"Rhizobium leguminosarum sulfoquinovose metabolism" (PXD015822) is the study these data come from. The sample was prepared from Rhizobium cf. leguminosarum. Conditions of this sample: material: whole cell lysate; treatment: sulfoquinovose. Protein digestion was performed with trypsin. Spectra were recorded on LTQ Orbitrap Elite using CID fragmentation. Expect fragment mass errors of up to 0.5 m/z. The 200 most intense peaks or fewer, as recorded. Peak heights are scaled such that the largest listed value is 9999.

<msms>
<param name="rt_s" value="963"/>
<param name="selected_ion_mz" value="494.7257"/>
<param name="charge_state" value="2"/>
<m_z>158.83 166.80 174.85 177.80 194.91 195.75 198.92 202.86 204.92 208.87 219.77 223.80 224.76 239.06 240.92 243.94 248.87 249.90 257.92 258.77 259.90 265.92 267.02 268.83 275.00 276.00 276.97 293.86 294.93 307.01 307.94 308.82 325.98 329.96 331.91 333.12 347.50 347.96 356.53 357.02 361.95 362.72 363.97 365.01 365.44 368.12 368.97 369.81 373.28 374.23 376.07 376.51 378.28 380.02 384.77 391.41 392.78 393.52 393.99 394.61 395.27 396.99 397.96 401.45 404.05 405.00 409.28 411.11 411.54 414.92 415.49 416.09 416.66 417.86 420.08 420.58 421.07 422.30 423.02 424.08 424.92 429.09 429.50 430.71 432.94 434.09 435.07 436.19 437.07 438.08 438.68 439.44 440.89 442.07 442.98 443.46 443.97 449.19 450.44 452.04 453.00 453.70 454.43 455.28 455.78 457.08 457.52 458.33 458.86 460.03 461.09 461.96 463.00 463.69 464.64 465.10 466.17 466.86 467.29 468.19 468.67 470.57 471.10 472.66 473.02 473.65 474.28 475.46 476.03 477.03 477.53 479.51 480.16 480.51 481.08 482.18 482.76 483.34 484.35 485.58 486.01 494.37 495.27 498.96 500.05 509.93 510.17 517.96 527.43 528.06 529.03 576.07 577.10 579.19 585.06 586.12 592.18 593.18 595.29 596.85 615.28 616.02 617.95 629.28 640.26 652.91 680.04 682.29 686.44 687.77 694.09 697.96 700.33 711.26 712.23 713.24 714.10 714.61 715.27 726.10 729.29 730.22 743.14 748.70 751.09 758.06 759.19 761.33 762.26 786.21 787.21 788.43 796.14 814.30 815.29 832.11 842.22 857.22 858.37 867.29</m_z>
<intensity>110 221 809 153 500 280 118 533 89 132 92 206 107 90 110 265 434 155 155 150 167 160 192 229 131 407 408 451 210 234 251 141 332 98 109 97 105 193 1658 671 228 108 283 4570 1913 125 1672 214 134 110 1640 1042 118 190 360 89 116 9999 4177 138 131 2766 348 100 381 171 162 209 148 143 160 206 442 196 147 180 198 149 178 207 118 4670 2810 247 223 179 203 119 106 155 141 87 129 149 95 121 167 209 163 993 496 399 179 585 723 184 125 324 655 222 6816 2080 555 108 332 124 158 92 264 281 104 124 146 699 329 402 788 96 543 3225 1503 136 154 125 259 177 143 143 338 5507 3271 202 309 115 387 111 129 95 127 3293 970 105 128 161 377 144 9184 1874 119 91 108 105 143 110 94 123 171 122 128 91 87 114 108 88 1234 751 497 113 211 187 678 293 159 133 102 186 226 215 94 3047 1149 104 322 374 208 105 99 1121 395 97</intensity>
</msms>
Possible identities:
1. MAGHMGQTR (prob. 99%)
Modifications: none
Monoisotopic mass: 987.4379 Da
Mass error: -1.0 ppm
Share of listed intensity explained: 52%
Backbone bonds with an ion: 7 of 8
Order taken from the database: T8-R9
Fragment ions: y1+ or a2+ = 174.85, b2+ = 202.86, y2+ = 276.00, y6++ = 365.01, y7++ = 393.52, b4+ = 396.99, b4+ iso1 = 397.96, y3+ = 404.05, y8++ = 429.09, y4+ = 461.09, y4+ iso1 = 461.96, precursor-H2O++ = 485.58, b5+ = 528.06, b5+ iso1 = 529.03, b6+ = 585.06, b6+ iso1 = 586.12, y5+ = 592.18, y5+ iso1 = 593.18, y6-NH3+ = 712.23, y6+ = 729.29, y6+ iso1 = 730.22, y7+ = 786.21, y7+ iso1 = 787.21, y8+ = 857.22, y8+ iso1 = 858.37